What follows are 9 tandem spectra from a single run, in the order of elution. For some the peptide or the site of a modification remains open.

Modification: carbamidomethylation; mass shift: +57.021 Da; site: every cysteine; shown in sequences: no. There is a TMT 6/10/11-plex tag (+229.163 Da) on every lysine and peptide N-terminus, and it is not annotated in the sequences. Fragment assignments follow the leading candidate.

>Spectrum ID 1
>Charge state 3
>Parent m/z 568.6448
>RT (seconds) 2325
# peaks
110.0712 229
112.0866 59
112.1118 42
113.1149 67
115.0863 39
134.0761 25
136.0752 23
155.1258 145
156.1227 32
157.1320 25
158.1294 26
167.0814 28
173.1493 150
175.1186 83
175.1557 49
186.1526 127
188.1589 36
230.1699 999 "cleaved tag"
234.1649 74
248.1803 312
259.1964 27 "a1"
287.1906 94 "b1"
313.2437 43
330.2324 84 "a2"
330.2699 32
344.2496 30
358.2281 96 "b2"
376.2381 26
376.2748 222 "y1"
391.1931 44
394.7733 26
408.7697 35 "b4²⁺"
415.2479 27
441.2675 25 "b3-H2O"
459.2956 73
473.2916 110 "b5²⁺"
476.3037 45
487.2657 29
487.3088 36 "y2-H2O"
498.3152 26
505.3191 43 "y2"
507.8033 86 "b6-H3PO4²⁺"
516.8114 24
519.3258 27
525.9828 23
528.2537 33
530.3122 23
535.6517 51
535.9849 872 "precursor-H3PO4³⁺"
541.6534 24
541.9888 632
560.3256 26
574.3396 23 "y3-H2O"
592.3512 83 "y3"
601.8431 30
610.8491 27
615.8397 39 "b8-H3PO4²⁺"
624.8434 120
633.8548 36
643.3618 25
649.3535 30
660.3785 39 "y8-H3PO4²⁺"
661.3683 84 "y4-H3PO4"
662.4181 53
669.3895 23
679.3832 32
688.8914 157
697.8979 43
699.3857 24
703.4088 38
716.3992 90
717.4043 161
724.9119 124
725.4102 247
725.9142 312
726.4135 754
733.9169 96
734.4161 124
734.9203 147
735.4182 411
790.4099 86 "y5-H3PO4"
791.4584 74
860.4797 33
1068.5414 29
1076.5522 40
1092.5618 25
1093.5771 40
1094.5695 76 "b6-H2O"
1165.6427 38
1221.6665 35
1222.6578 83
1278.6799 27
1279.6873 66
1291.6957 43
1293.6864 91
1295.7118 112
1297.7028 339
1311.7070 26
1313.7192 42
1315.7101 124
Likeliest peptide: GATKES(ph)SEK
Estimated probability: 85%
Alternatives: GAT(ph)KESSEK 10%
The site of the modification is ambiguous.
Intensity explained: 30%

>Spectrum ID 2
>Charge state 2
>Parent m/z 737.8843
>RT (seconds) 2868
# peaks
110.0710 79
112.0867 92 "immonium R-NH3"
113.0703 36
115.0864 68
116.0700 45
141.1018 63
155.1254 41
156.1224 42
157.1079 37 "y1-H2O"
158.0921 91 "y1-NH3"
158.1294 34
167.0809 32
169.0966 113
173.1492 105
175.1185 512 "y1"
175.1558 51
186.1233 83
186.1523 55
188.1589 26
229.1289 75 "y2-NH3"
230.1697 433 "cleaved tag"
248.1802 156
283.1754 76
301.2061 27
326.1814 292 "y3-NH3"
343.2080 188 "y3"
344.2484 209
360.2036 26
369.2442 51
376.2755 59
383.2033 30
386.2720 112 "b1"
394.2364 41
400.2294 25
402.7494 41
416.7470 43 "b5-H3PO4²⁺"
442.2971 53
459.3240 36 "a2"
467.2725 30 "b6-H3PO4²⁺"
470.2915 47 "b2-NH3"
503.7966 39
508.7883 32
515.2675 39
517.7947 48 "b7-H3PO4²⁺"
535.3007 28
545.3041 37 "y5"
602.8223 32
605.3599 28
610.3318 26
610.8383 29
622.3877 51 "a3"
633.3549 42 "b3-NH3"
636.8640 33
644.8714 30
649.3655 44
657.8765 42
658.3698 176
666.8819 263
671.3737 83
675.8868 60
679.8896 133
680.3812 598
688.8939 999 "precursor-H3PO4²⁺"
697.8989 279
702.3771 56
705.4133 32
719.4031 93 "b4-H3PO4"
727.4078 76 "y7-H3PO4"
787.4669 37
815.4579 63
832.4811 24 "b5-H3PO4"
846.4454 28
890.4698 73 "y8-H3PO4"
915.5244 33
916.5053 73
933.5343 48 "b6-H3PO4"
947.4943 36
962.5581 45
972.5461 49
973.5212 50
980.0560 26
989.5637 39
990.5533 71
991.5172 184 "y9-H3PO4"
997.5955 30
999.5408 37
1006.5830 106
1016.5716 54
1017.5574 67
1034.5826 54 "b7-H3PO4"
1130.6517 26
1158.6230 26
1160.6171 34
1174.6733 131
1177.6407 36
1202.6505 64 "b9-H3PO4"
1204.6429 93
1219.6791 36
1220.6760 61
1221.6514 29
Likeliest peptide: RTYS(ph)LTTPAR
Estimated probability: 99%
Intensity explained: 43%

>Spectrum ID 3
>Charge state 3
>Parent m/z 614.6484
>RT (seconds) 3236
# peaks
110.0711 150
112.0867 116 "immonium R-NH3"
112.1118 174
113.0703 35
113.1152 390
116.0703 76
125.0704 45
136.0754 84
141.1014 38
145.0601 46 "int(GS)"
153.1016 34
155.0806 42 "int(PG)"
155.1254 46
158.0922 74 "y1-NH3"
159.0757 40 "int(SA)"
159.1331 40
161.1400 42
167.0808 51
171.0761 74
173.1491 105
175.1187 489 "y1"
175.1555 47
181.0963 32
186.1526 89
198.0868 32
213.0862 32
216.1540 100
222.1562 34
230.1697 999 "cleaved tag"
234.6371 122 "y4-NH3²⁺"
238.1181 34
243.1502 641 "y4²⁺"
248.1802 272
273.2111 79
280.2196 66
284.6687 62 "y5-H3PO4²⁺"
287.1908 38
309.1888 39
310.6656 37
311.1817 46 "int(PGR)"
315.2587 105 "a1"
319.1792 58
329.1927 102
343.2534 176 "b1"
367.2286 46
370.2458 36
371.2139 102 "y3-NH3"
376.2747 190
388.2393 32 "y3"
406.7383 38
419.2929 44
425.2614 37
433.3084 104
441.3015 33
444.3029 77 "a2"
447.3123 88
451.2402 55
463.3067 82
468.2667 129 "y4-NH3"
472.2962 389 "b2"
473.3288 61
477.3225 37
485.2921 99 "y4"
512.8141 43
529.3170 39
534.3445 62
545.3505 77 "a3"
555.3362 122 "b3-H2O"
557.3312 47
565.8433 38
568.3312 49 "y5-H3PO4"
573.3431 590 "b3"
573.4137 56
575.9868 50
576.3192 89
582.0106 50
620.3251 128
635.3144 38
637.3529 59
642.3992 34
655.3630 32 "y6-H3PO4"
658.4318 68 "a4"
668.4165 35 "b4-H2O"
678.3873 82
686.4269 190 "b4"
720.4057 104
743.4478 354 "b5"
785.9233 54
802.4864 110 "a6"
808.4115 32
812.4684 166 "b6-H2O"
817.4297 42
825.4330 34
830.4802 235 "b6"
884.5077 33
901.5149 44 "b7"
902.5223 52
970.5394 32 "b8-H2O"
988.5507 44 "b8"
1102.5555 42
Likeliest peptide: LETLGSASTST(ph)PGRR
Estimated probability: 98%
Intensity explained: 57%

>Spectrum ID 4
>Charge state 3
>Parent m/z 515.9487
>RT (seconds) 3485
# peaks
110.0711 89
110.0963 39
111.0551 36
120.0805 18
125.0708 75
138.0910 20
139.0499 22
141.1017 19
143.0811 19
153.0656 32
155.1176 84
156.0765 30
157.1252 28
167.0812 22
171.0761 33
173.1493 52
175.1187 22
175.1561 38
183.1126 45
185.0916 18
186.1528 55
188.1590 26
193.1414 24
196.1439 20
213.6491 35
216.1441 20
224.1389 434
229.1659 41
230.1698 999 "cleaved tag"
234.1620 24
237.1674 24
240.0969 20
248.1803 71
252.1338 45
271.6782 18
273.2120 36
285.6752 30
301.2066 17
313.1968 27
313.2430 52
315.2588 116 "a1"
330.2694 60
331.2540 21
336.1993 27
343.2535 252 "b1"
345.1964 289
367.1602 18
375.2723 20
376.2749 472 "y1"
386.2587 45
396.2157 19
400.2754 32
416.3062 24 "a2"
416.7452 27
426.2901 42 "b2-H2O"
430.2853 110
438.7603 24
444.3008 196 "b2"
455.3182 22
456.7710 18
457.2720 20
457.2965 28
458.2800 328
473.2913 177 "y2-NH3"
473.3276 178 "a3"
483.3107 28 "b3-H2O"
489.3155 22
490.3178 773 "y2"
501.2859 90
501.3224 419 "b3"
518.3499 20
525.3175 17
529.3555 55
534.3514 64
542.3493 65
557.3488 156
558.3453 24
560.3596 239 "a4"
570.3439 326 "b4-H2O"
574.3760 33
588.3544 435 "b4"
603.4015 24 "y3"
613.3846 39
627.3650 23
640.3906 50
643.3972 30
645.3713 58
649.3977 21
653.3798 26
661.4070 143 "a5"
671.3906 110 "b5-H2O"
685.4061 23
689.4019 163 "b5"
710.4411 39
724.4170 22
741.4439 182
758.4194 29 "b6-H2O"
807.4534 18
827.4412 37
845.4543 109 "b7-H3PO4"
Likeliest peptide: LTGSTSS(ph)LNK
Estimated probability: 50%
Alternatives: LTGSTS(ph)SLNK 45%
The site of the modification is ambiguous.

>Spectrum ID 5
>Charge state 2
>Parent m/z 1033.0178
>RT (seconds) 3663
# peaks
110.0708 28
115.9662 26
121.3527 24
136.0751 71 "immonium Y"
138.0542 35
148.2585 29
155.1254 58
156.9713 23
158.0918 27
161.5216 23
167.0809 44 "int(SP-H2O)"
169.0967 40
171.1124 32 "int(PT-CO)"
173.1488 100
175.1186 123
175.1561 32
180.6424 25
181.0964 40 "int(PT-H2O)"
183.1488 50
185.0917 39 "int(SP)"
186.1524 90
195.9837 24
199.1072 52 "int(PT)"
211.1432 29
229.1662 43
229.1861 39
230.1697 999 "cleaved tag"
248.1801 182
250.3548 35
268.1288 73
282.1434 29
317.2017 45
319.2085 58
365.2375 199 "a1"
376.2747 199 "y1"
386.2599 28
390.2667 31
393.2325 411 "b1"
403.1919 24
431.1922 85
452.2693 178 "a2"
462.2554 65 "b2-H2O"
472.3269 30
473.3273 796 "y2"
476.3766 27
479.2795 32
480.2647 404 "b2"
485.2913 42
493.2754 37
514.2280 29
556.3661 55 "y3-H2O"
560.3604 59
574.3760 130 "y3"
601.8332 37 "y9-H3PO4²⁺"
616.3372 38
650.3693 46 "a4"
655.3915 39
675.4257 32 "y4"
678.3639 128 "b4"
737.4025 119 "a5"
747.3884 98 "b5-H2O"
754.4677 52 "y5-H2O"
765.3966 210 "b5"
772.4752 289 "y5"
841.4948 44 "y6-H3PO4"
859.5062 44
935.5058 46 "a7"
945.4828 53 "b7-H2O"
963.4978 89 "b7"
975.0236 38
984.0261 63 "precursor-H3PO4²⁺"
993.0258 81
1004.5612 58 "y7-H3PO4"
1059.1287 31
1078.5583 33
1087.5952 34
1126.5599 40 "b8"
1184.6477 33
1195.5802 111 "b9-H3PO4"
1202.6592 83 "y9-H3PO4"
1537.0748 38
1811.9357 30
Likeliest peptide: YSPTSPTYS(ph)PTTPK
Estimated probability: 99%
Intensity explained: 71%; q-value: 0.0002

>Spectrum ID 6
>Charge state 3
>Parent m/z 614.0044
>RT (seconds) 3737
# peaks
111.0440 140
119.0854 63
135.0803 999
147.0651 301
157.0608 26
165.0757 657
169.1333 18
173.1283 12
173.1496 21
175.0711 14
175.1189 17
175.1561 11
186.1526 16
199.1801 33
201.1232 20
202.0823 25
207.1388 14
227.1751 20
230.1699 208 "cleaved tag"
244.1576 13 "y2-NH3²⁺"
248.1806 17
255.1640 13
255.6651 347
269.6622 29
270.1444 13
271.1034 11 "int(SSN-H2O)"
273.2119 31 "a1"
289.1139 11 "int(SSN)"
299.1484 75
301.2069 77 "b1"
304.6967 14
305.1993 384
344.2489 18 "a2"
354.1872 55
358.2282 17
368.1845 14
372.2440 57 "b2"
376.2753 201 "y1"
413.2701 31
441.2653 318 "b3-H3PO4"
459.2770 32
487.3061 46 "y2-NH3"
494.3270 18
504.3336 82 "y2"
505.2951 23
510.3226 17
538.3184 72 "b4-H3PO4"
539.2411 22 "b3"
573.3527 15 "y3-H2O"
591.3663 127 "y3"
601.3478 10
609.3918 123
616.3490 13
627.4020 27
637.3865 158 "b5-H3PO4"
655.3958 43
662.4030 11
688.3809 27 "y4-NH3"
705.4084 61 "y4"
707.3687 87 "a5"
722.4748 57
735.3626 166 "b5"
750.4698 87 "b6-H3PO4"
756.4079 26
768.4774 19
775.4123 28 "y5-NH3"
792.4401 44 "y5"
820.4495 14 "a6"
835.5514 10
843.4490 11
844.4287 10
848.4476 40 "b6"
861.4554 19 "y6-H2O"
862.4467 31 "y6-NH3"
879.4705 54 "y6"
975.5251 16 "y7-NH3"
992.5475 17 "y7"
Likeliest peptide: AAS(ph)PVLLSSNSQK
Estimated probability: 99%
Intensity explained: 36%; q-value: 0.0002

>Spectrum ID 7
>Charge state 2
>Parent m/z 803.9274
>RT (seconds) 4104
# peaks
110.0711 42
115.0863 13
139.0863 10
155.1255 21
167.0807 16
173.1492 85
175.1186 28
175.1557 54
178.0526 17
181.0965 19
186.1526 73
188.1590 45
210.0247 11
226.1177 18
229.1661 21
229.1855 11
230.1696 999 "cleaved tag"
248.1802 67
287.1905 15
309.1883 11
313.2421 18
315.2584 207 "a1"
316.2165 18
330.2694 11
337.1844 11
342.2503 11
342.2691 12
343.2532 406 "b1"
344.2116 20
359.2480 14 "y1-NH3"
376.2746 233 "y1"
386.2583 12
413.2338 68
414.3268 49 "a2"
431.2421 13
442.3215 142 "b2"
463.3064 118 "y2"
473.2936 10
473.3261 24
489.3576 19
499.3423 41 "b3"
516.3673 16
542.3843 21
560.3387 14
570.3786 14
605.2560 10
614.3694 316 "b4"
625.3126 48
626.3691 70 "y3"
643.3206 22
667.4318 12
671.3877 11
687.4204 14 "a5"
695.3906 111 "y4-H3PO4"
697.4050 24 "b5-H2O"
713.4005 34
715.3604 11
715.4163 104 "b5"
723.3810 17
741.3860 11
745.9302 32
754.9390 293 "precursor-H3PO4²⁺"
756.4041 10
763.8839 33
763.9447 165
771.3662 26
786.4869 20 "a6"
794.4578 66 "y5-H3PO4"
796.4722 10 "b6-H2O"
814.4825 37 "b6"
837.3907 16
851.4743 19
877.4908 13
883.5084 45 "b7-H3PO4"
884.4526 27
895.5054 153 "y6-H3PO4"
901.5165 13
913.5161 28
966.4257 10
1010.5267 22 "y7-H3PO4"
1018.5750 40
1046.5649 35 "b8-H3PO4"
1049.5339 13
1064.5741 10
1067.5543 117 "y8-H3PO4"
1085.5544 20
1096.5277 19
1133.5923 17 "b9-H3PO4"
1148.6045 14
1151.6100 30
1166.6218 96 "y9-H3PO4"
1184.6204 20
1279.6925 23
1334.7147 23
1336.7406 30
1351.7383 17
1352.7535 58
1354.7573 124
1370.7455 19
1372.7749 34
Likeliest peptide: LVGDTVS(ph)YSK
Estimated probability: 99%
Intensity explained: 66%

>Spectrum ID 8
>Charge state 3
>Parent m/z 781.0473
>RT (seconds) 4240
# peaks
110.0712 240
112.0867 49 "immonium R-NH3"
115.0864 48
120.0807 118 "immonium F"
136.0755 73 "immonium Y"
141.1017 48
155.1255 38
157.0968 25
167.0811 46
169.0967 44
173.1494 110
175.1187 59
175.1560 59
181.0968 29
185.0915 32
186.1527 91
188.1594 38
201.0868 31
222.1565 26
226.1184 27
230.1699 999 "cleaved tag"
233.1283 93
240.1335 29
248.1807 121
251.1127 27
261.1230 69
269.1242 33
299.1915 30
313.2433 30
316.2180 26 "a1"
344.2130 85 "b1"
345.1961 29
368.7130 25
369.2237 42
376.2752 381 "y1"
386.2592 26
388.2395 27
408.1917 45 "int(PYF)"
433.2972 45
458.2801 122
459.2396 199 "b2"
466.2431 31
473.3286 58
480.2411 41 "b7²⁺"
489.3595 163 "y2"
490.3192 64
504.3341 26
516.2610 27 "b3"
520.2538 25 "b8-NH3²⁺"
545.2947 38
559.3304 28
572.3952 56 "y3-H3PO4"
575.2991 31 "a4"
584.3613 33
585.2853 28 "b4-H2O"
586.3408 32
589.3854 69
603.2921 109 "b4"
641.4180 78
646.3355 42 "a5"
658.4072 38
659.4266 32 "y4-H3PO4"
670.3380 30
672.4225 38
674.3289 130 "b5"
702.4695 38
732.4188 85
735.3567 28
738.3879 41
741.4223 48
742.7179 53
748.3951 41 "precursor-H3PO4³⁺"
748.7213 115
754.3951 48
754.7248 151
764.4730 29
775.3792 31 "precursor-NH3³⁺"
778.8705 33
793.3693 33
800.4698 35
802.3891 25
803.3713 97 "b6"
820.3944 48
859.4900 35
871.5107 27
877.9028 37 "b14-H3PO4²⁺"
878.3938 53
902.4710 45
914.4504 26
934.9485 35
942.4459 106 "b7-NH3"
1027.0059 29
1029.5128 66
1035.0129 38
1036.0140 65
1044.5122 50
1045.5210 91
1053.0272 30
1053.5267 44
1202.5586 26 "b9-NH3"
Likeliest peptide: NDGSAERPYFMSST(ph)LK
Estimated probability: 55%
Alternatives: NDGSAERPYFMSS(ph)TLK 15%; NDGSAERPYFMS(ph)STLK 15%; NDGSAERPY(ph)FMSSTLK 10%
The site of the modification is ambiguous.

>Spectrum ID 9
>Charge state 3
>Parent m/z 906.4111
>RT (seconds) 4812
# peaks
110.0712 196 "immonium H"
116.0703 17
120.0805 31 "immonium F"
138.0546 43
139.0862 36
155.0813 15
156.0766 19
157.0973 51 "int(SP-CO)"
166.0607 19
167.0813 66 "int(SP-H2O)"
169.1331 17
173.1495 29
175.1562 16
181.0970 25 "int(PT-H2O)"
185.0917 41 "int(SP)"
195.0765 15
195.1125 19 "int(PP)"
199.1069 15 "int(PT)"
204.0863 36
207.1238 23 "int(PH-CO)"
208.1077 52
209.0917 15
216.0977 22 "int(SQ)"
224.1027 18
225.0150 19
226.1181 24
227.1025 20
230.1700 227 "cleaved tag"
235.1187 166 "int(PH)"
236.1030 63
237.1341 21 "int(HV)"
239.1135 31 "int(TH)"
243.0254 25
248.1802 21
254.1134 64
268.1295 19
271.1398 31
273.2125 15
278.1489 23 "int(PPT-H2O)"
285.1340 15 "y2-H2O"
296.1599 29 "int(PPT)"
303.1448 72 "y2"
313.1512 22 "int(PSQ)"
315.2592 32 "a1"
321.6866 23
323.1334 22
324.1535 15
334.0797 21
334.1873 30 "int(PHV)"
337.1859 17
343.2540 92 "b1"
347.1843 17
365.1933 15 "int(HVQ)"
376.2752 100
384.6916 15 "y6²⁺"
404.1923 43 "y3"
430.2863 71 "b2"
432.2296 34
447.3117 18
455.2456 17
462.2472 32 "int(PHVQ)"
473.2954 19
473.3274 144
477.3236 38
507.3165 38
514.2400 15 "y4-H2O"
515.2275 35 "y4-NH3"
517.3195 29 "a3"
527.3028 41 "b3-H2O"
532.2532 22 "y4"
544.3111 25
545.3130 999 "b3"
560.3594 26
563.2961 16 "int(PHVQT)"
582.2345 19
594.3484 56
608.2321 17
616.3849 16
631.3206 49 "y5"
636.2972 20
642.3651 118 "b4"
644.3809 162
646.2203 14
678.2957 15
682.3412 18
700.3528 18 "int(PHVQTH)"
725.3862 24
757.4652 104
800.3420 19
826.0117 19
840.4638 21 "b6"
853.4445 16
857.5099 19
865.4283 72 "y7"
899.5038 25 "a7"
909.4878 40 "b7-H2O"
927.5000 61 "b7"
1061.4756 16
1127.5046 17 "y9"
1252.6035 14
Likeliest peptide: LSDPPTSPSS(ph)PSQMMPHVQTHF
Estimated probability: 55%
Alternatives: LSDPPTSPSSPS(ph)QMMPHVQTHF 15%; LSDPPTSPS(ph)SPSQMMPHVQTHF 15%; LSDPPTS(ph)PSSPSQMMPHVQTHF 10%
The site of the modification is ambiguous.

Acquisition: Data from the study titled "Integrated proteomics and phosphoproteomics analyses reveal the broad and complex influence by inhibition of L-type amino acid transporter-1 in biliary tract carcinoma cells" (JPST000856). The sample comes from Homo sapiens. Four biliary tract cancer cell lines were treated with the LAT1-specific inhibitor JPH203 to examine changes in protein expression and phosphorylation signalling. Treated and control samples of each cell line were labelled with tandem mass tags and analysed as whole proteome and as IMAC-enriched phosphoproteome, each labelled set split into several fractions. Conditions of this sample: strain: HuCCT1; material: biliary tract cancer cells; extract: IMAC phosphopeptide enrichment. Digestion was done with trypsin. Mass spectrometer used: Q Exactive.